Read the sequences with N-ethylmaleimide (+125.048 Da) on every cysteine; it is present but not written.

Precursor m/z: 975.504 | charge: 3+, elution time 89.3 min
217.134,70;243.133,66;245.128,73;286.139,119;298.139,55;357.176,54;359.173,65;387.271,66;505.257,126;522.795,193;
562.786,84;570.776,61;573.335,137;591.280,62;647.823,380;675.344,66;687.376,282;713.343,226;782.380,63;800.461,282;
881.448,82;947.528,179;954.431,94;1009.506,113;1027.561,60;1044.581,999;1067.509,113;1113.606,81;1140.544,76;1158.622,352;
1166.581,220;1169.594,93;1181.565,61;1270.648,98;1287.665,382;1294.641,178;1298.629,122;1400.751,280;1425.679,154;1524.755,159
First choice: LGDPAEYAHLVQMVIENPFLNGEVIR
Confidence: very strong, 99%
Close rivals: none in contention
Modifications: none
Theoretical neutral mass: 2923.4902 Da
Explained intensity: 83%
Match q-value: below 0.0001
Taxon: Rattus norvegicus
Residues the ladder does not order: L1-D3, P4-H9, G22-E23, V24-R26
Fragment annotation: y3 387.27, y5 573.34, y6 687.38, y7 800.46, y8 947.53, y9 1044.58, y9++ 522.80, y10 1158.62, y11 1287.67, y12 1400.75, b3 286.14, b9 954.43, b10 1067.51, b11 1166.58, b12 1294.64, b12++ 647.82, b13 1425.68, b13++ 713.34, b14 1524.76, y9-NH3 1027.56, y11-NH3 1270.65, int PF-CO 217.13, int IE 243.13, int PF 245.13, int PAE 298.14, int IEN 357.18, int VQM 359.17

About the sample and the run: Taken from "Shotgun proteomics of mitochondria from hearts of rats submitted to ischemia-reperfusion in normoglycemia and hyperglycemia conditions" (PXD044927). Sample from Rattus norvegicus. Sample conditions: material: cardiac mitochondria; treatment: ex vivo ischemia-reperfusion; medium: hyperglycemic Krebs-Henseleit buffer. The protein sample was treated with trypsin for digestion. Acquisition instrument: Q Exactive HF.